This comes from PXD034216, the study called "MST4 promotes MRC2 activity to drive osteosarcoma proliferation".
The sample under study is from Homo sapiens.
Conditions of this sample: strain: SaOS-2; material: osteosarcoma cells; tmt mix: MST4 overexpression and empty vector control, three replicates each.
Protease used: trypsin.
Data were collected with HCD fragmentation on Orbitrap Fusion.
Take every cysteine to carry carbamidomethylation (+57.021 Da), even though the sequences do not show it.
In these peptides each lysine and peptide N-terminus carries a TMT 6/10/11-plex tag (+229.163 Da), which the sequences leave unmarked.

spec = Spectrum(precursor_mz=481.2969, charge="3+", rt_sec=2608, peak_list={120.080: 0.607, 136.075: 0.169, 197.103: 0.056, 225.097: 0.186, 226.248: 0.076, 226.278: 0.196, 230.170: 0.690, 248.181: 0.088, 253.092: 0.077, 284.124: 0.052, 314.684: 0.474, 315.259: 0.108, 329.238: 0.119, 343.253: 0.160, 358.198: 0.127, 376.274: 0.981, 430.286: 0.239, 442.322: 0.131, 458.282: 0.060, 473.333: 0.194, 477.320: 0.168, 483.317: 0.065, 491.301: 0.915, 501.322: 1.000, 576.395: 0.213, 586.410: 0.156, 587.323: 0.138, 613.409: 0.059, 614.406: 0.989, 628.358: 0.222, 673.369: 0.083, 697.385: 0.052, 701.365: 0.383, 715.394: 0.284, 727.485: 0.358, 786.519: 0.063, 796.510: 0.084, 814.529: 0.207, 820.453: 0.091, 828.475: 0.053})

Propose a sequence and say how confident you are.
LSALLSHDK
Confidence: 0.99
Next best: none

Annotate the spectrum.
| m/z | ion |
|---|---|
| 197.103 | internal-SH-CO |
| 225.097 | internal-SH |
| 230.170 | cleaved tag |
| 253.092 | internal-HD |
| 314.684 | y(3)++ |
| 315.259 | a(1) |
| 343.253 | b(1) |
| 358.198 | y(4)++ |
| 376.274 | y(1) |
| 430.286 | b(2) |
| 491.301 | y(2) |
| 501.322 | b(3) |
| 586.410 | a(4) |
| 614.406 | b(4) |
| 628.358 | y(3) |
| 697.385 | y(4)-H2O |
| 715.394 | y(4) |
| 727.485 | b(5) |
| 796.510 | b(6)-H2O |
| 828.475 | y(5) |

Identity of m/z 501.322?
That peak, m/z 501.322, is b(3): the first 3 residues (LSA), charge 1+.

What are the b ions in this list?
b1, b2, b3, b4 and b5.